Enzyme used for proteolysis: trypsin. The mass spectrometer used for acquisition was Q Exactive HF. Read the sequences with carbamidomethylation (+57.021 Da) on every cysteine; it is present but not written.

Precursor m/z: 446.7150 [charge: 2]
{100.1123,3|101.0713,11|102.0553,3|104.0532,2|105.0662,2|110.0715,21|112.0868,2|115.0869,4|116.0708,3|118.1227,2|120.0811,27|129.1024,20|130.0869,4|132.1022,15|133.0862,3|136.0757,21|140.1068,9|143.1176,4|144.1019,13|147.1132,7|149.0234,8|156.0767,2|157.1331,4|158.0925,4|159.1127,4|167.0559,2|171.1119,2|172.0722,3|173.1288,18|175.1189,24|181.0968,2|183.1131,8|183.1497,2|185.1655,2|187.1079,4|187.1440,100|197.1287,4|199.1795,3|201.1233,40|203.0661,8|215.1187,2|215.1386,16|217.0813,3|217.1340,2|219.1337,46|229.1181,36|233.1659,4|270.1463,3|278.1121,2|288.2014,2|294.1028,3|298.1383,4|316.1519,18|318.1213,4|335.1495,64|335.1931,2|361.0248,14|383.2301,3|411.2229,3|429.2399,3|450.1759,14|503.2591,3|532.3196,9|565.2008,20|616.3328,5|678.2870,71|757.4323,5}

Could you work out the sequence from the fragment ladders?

Precursor record: m/z 446.7150 | charge 2+ | neutral mass 891.415 Da.

Starting from water plus a proton (19.018), the y series reads from the C-terminus:
y1 175.1189: +156.1011 = R
y2 335.1495: +160.0306 = C(+57.02)
y3 450.1759: +115.0264 = D
y4 565.2008: +115.0249 = D
y5 678.2870: +113.0862 = L/I
Difference between MH+ and the last y ion: 214.14 = a gap that fits L/I + T (order open)

Result: (214.14 Da)LDDCR, incomplete where a mass is shown. Any L could be I.

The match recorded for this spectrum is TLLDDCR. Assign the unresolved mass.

TL weighs 214.132, for the gap of 214.14.
Its calculated mass is 891.412 Da, and the precursor gives 891.415.

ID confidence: high
Matched peaks: immonium R-NH3 = 112.0868, y1-NH3 = 158.0925, y1 = 175.1189, a2 = 187.1440, b2-H2O = 197.1287, int(LD-CO) = 201.1233, b2 = 215.1386, int(LD) = 229.1181, y2-NH3 = 318.1213, y2 = 335.1495, y3 = 450.1759, y4 = 565.2008, y5 = 678.2870